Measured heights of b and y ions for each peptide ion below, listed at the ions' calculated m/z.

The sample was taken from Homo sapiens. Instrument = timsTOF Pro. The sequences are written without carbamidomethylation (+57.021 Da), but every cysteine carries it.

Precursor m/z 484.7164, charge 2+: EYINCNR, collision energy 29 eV
293.113; 76 b2
449.193; 680 y3
563.235; 562 y4
676.320; 756 y5
680.271; 999 b5
839.383; 673 y6

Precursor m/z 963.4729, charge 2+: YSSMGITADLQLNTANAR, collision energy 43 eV
526.197; 801 b5
532.284; 718 y5
639.281; 833 b6
646.327; 728 y6
740.328; 895 b7
759.411; 104 y7
811.365; 250 b8
887.469; 666 y8
926.392; 208 b9
1115.580; 603 y10
1186.617; 999 y11
1287.665; 645 y12
1457.771; 104 y14

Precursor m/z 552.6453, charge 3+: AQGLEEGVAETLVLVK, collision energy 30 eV
499.251; 999 b5
571.418; 909 y5
628.294; 303 b6
672.465; 337 y6
685.315; 595 b7
801.508; 135 y7
855.421; 629 b9
872.545; 573 y8

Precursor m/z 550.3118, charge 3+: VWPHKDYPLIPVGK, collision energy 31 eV
400.255; 999 y4
443.773; 635 y8^2
513.340; 546 y5
625.340; 288 b10^2
626.424; 594 y6
633.864; 811 y11^2
648.362; 282 b5
682.390; 382 y12^2
723.476; 517 y7
763.389; 212 b6
886.540; 53 y8
926.452; 476 b7
1001.567; 259 y9
1129.662; 347 y10
1249.673; 59 b10

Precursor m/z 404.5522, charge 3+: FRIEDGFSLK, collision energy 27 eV
260.197; 524 y2
304.177; 394 b2
347.229; 610 y3
398.198; 243 y7^2
417.261; 502 b3
494.297; 378 y4
546.303; 362 b4
551.319; 346 y5
661.330; 999 b5
666.346; 324 y6
718.352; 410 b6

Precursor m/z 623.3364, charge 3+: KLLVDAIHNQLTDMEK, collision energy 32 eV
407.196; 658 y3
445.777; 801 b8^2
502.798; 640 b9^2
522.223; 269 y4
558.261; 718 y9^2
566.827; 873 b10^2
569.366; 383 b5
614.803; 473 y10^2
623.271; 437 y5
623.369; 532 b11^2
640.403; 359 b6
650.322; 532 y11^2
673.893; 323 b12^2
707.835; 526 y12^2
731.407; 706 b13^2
736.355; 305 y6
753.487; 479 b7
757.369; 676 y13^2
813.911; 759 y14^2
864.413; 257 y7
870.453; 383 y15^2
978.456; 634 y8
1115.515; 999 y9
1299.636; 347 y11
1414.663; 60 y12

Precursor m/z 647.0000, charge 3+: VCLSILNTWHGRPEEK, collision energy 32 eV
260.106; 583 b2
460.222; 452 b4
502.251; 710 y4
627.305; 247 y10^2
658.352; 410 y5
683.847; 999 y11^2
715.373; 515 y6
783.905; 610 y13^2
840.447; 999 y14^2
852.432; 552 y7
920.462; 510 y15^2
1038.512; 137 y8
1139.559; 452 y9
1253.602; 289 y10
1366.686; 110 y11

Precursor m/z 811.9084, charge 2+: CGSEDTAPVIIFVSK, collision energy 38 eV
305.091; 357 b3
480.282; 571 y4
593.366; 958 y5
650.209; 754 b6
721.246; 907 b7
902.571; 795 y8
973.608; 805 y9
1074.656; 999 y10
1189.683; 775 y11
1405.757; 612 y13

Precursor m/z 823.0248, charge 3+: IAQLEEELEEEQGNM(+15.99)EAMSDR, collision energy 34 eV
290.146; 807 y2
313.187; 627 b3
377.178; 527 y3
426.271; 540 b4
428.170; 658 y7^2
485.192; 627 y8^2
508.218; 484 y4
513.703; 639 y9^2
555.314; 552 b5
577.732; 924 y10^2
579.255; 596 y5
642.253; 608 y11^2
684.356; 577 b6
706.774; 540 y12^2
708.298; 596 y6
771.296; 565 y13^2
813.399; 254 b7
855.333; 943 y7
926.483; 633 b8
969.376; 664 y8
1026.398; 515 y9
1055.526; 732 b9
1154.457; 385 y10
1184.568; 490 b10
1283.499; 186 y11
1412.542; 478 y12
1441.669; 999 b12

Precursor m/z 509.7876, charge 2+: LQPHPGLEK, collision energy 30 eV
242.150; 49 b2
276.155; 51 y2
339.203; 22 b3
389.239; 53 y3
446.261; 58 y4
476.262; 135 b4
543.314; 999 y5
630.336; 51 b6
680.373; 166 y6
743.420; 72 b7
777.425; 471 y7
872.462; 38 b8
905.484; 54 y8

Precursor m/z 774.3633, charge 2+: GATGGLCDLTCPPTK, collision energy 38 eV
344.156; 634 b5
442.266; 980 y4
457.241; 461 b6
602.297; 557 y5
617.271; 685 b7
703.344; 384 y6
816.428; 391 y7
845.382; 416 b9
931.455; 999 y8
946.430; 307 b10
1091.486; 717 y9
1106.460; 615 b11
1204.570; 314 y10
1261.592; 160 y11
1318.613; 263 y12

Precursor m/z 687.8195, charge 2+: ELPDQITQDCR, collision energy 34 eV
335.150; 999 y2
450.177; 495 y3
578.235; 717 y4
679.283; 359 y5
792.367; 376 y6
920.425; 555 y7
1035.452; 495 y8
1132.505; 811 y9

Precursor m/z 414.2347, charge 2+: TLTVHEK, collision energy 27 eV
276.155; 317 y2
413.214; 484 y3
415.255; 196 b4
512.283; 382 y4
552.314; 265 b5
613.330; 999 y5
726.414; 298 y6

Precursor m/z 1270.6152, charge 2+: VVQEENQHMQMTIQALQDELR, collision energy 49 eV
417.246; 999 y3
585.288; 566 b5
660.331; 315 y5
827.389; 464 b7
844.452; 362 y7
964.448; 71 b8
972.511; 503 y8
1085.595; 582 y9